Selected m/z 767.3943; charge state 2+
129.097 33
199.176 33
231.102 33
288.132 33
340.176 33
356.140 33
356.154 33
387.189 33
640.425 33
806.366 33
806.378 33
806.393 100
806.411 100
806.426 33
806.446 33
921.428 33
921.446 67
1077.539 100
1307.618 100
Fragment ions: {"806.411": "y6", "921.428": "y7 +D", "1077.539": "y9 +GV", "1307.618": "y11 +TE", "387.189": "int. TEGV"}
Top candidate: LITEGVDPEELYR - highly likely
Modified residues: none | Calculated mass: 1532.7722 Da | Mass error: +1.2 ppm | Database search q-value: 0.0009 | Neutral mass: 1532.774 Da

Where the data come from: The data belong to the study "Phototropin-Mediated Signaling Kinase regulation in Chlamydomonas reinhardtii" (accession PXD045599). Species sampled: Chlamydomonas reinhardtii. Phosphoproteomics of Chlamydomonas reinhardtii wild type and phototropin mutant cells to find kinases in the phototropin signaling pathway. Cells were dark acclimated and then exposed to blue light. The digesting enzyme was trypsin. Instrument: TripleTOF 5600.